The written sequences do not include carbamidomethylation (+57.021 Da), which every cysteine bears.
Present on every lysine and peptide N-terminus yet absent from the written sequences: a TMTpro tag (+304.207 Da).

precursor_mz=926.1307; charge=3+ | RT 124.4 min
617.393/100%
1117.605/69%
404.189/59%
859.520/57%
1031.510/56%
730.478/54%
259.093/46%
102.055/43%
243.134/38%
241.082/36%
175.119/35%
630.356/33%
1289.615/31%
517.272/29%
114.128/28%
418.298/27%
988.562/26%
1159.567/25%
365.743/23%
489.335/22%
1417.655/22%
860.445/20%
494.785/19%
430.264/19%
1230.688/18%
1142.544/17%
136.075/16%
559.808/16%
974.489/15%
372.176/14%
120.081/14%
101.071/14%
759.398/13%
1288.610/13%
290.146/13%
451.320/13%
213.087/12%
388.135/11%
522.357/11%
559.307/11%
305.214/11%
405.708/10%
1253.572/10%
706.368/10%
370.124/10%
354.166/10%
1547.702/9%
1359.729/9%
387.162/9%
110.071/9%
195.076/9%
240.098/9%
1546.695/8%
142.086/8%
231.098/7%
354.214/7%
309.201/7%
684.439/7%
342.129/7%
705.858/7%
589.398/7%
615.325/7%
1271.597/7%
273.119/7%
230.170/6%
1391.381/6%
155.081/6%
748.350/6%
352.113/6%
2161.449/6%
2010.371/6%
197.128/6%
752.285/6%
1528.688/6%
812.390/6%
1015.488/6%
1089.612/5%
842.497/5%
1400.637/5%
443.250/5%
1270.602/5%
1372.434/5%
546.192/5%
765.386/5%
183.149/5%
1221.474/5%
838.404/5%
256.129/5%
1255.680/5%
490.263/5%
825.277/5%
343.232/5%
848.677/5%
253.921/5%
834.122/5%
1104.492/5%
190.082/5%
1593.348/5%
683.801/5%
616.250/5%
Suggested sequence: IAQLEEELEEEQGNTELINDR
Posterior probability: 99%
Calculated mass: 2775.3735 Da
Explained intensity: 69%
From protein: Myosin-9 (MYH9, P35579)
Observed mass: 2775.370 Da
Order not shown by the fragments: none
Peak identities: 101.07 -> Q immonium, 102.06 -> E immonium, 175.12 -> y1, 213.09 -> int. TE-H2O, 231.10 -> int. TE, 241.08 -> int. EE-H2O, 243.13 -> int. LE, 259.09 -> int. EE, 273.12 -> y2-NH3, 290.15 -> y2, 305.21 -> tag ion, 354.17 -> int. LEE-H2O, 370.12 -> int. EEE-H2O, 372.18 -> int. LEE, 387.16 -> y3-NH3, 388.14 -> int. EEE, 404.19 -> y3, 418.30 -> b1, 489.34 -> b2, 517.27 -> y4, 589.40 -> a3, 617.39 -> b3, 630.36 -> y5, 730.48 -> b4, 759.40 -> y6, 842.50 -> b5-NH3, 859.52 -> b5, 860.45 -> y7, 974.49 -> y8, 988.56 -> b6, 1031.51 -> y9, 1089.61 -> a7, 1117.61 -> b7, 1142.54 -> y10-NH3, 1159.57 -> y10, 1230.69 -> b8, 1270.60 -> y11-H2O, 1271.60 -> y11-H2O isotope, 1288.61 -> y11, 1359.73 -> b9, 1400.64 -> y12-NH3, 1417.66 -> y12, 1528.69 -> y13-H2O, 1546.70 -> y13, 1547.70 -> y13 isotope

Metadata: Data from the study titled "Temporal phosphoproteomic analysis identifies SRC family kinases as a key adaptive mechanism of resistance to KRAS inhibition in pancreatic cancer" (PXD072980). Sample: Homo sapiens. Recorded for this sample: strain: Panc 04.03; material: pancreatic cancer cells. Digestion protease: trypsin. The peptide ions were fragmented by HCD; the mass spectrometer was Orbitrap Exploris 480.